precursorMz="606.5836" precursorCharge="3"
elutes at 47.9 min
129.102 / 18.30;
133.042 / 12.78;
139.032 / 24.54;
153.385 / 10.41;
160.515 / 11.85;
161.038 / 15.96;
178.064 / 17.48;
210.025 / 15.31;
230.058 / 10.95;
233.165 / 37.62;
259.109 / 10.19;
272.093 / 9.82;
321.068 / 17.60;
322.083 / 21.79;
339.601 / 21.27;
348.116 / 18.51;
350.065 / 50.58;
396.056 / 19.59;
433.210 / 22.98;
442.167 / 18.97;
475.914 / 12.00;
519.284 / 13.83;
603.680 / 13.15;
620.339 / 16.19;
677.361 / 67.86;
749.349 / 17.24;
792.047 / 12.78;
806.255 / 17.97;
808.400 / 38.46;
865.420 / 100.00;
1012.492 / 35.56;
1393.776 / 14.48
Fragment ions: 519.284 is y4, 620.339 is y5 +T, 677.361 is y6 +G, 808.400 is y7 +M, 865.420 is y8 +G, 433.210 is y8++, 1012.492 is y9 +F, 749.349 is y13++, 321.068 is b2 +C[Carbamidomethyl]C[Carbamidomethyl], 806.255 is b6, 133.042 is a1
Likeliest peptide: C[Carbamidomethyl]C[Carbamidomethyl]ENNQFGMGTSKER
Posterior probability: 0.99
PTMs: carbamidomethylation on C1 and carbamidomethylation on C2
Calculated mass: 1816.7291 Da
Error: -0.1 ppm
Intensity explained: 48%
Cleavages seen: 7 of 14
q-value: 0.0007
Precursor neutral mass: 1816.729 Da
Peptide ends: one end was not made by the enzyme
Residues the ladder does not order: E3-Q6, S12-R15

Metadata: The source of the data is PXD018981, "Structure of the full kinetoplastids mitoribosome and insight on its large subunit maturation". Species listed for the study: Leishmania tarentolae and Trypanosoma cruzi cruzi. The peptides come from proteins digested with trypsin. Mass spectrometer: Q Exactive.